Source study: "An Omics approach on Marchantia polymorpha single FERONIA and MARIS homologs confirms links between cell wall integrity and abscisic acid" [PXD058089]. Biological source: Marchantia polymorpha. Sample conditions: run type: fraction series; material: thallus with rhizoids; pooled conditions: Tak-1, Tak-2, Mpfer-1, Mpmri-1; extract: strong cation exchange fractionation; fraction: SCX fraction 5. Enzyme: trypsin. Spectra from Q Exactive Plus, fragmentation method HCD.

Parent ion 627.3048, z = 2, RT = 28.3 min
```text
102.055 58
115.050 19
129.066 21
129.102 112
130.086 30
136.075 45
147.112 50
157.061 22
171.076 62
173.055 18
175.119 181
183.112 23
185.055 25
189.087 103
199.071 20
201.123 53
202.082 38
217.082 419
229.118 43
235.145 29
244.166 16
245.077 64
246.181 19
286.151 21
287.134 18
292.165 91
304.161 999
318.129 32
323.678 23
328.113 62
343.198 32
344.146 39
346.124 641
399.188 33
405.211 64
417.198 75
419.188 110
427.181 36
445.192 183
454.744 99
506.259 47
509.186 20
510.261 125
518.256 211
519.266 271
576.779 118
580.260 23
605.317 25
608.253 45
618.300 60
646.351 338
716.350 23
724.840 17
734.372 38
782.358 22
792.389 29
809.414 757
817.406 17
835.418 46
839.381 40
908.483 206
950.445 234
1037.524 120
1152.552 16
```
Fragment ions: 175.119 = y1, 304.161 = y2, 419.188 = y3, 518.256 = y4, 646.351 = y5, 323.678 = y5²⁺, 809.414 = y6, 405.211 = y6²⁺, 908.483 = y7, 454.744 = y7²⁺, 1037.524 = y8, 519.266 = y8²⁺, 1152.552 = y9, 576.779 = y9²⁺, 217.082 = b2, 346.124 = b3, 445.192 = b4, 608.253 = b5, 835.418 = b7, 950.445 = b8, 286.151 = y2-H2O, 287.134 = y2-NH3, 792.389 = y6-NH3, 510.261 = y8-H2O²⁺, 199.071 = b2-H2O, 328.113 = b3-H2O, 427.181 = b4-H2O, 817.406 = b7-H2O, 189.087 = a2, 318.129 = a3, 417.198 = a4, 580.260 = a5, 618.300 = prec-H2O²⁺, 201.123 = int. EV-CO, 229.118 = int. EV, 245.077 = int. DE, 292.165 = int. YK, 343.198 = int. KVD, 344.146 = int. DEV, 506.259 = int. YKVD, 102.055 = immonium E, 136.075 = immonium Y
Proposed sequence: TDEVYKVDER (99%)
Modified residues: none
Chemical formula: C53H84N14O21
Precursor mass error: +1.2 ppm
Explained intensity: 90%
Bonds covered: 9 of 9
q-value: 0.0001
Neutral mass: 1252.595 Da
Order not shown by the fragments: none